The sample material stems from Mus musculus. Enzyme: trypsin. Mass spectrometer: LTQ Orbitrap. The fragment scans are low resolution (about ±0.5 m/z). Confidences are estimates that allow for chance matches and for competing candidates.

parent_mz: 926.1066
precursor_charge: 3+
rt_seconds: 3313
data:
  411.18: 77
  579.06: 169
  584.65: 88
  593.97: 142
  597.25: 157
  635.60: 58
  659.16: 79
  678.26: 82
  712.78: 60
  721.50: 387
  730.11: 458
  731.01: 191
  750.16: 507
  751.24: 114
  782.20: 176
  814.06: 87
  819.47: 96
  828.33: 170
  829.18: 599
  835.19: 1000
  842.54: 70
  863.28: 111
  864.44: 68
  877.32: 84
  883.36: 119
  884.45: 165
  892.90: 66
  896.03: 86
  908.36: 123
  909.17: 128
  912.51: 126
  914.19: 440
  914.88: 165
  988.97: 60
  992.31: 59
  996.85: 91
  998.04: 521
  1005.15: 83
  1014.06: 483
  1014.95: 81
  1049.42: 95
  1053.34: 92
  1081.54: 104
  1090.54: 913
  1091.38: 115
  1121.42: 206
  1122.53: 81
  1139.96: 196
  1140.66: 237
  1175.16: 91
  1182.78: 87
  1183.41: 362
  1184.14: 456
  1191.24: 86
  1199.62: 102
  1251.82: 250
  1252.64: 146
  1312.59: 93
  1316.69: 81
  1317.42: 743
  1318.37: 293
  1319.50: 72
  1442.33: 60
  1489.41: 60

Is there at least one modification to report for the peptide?
Yes, the peptide has carbamidomethylation on C1, carbamidomethylation on C21 and a heavy SILAC label on K25.

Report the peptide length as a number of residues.
It contains 25 residues.

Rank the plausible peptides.
C(cam)LHSVGQPLTGHGDPVGQWPC(cam)NPEK(+6)
How sure: secure, 99%

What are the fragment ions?
411.18 [b3], 579.06 [b5-H2O], 597.25 [b5], 659.16 [y11++], 730.11 [b14++], 750.16 [y6], 751.24 [y6 iso1], 782.20 [b7], 814.06 [y14++], 819.47 [b16-H2O++], 828.33 [b16++], 835.19 [y23+++], 842.54 [y15++], 892.90 [y16++], 988.97 [y18-H2O++], 992.31 [b9], 998.04 [y18++], 1014.06 [b19++], 1081.54 [y20-H2O++], 1090.54 [y20++], 1121.42 [y9], 1122.53 [y9 iso1], 1139.96 [y21++], 1183.41 [y22++], 1199.62 [b22++], 1251.82 [y23++], 1312.59 [b24++], 1317.42 [y11], 1318.37 [y11 iso1], 1489.41 [y13]

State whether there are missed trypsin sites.
None were missed.

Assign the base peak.
The signal at m/z 835.19 corresponds to y23+++, namely the last 23 residues (HSVGQPLTGHGDPVGQWPCNPEK), charge 3+.

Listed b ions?
b3, b5, b7, b9, b14, b16, b19, b22 and b24.

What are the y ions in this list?
y6, y9, y11, y13, y14, y15, y16, y18, y20, y21, y22 and y23.